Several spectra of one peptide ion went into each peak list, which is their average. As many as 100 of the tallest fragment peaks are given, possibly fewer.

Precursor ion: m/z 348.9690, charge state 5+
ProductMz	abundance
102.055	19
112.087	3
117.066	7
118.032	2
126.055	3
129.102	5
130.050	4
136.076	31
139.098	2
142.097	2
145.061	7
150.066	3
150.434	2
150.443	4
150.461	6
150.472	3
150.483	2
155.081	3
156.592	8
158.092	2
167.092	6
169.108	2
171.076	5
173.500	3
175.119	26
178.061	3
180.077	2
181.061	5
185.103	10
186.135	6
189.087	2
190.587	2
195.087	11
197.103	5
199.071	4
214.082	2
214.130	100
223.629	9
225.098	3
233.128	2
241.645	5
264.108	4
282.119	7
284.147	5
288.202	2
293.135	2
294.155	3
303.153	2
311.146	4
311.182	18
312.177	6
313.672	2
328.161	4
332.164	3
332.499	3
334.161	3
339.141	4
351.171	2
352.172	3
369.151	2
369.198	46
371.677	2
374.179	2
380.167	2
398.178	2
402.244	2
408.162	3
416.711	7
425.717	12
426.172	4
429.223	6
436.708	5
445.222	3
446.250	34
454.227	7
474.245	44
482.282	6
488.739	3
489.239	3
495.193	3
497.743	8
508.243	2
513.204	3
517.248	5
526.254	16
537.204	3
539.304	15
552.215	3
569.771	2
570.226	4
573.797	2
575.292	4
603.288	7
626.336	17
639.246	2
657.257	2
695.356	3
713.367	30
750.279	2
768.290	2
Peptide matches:
- RGPYESGSGHSSGLGHR [confident]
PTMs: none | Calculated monoisotopic mass: 1739.8088 Da | Matched intensity: 79% | Protein: Hornerin (HRNR, Q86YZ3) | Organism: Homo sapiens | Order not shown by the fragments: R1-G2
Marked peaks: imm(E) at 102.055, imm(R-NH3) at 112.087, internal SG-CO at 117.066, imm(Y) at 136.076, internal SG at 145.061, internal GP at 155.081, y2²⁺ at 156.592, y1-NH3 at 158.092, internal GH-CO at 167.092, y1 at 175.119, y3²⁺ at 185.103, a2 at 186.135, internal GH at 195.087, b2-NH3 at 197.103, b2 at 214.130, internal HS at 225.098, y4²⁺ at 241.645, internal SGH-H2O at 264.108, internal SGH at 282.119, y8³⁺ at 284.147, b3-NH3 at 294.155, y9³⁺ at 303.153, b3 at 311.182, y2 at 312.177, y6²⁺ at 313.672, y10³⁺ at 332.164, y10³⁺ iso1 at 332.499, internal GSGH at 339.141, y11³⁺ at 351.171, y3-NH3 at 352.172, internal SGHS at 369.151, y3 at 369.198, y8-H2O²⁺ at 416.711, y8²⁺ at 425.717, y9-H2O²⁺ at 445.222, a4 at 446.250, y9²⁺ at 454.227, b4 at 474.245, y4 at 482.282, y10-H2O²⁺ at 488.739, y10-H2O²⁺ iso1 at 489.239, y10²⁺ at 497.743, y11-H2O²⁺ at 517.248, y11²⁺ at 526.254, y5 at 539.304, y12²⁺ at 569.771, a5 at 575.292, b5 at 603.288, y6 at 626.336, y7-H2O at 695.356, y7 at 713.367

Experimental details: Origin (species): Homo sapiens. Ion dissociation was performed by HCD.